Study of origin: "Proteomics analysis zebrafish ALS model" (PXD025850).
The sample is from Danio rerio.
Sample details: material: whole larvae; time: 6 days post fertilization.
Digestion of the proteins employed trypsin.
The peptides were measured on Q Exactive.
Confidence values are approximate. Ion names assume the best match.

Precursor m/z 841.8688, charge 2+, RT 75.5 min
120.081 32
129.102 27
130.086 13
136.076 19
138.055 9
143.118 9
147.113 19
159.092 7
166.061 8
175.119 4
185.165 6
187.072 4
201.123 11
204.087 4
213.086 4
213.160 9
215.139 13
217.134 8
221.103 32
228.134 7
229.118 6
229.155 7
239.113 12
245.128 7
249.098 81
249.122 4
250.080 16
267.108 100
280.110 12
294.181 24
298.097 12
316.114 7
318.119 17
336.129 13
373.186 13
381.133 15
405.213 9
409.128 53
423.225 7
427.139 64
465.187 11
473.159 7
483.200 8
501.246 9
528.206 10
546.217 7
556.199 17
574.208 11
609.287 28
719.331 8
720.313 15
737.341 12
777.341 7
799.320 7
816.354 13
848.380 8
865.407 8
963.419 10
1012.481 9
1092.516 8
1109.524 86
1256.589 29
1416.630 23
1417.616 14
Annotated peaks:
y1 +K 147.113
y2 +F 294.181
y3 +E 423.225
y5 +GE 609.287
y6 +Q 737.341
y7 +Q 865.407
y8 +F 1012.481
y9 +P 1109.524
y10 +F 1256.589
y11 +C(+57.02) 1416.630
y12++ +H 777.341
b2 +EH 267.108
b3 +C(+57.02) 427.139
b4 +F 574.208
y1-H2O 129.102
y1-NH3 130.086
y3-H2O 405.213
y6-H2O 719.331
y6-NH3 720.313
y7-NH3 848.380
b2-H2O 249.098
b3-H2O 409.128
b4-H2O 556.199
b7-NH3++ 465.187
a2 239.113
internal-GE 187.072
internal-FP-CO 217.134
internal-FP 245.128
internal-HC(+57.02) 298.097
internal-GEE 316.114
internal-PFQ 373.186
internal-PFQQ 501.246
immonium F 120.081
Proposed sequence: EHC(+57.02)FPFQQGEEFK, 0.99
Chemical formula: C76H103N19O23S
Theoretical neutral mass: 1681.7195 Da
Error: +2.1 ppm
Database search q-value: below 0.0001
Source protein: Galectin (lgals2b, A0AB32TSX7)
Residues: 76-88
Protein's organism: Danio rerio
Neutral mass: 1681.723 Da
Residues the ladder does not order: G9-E10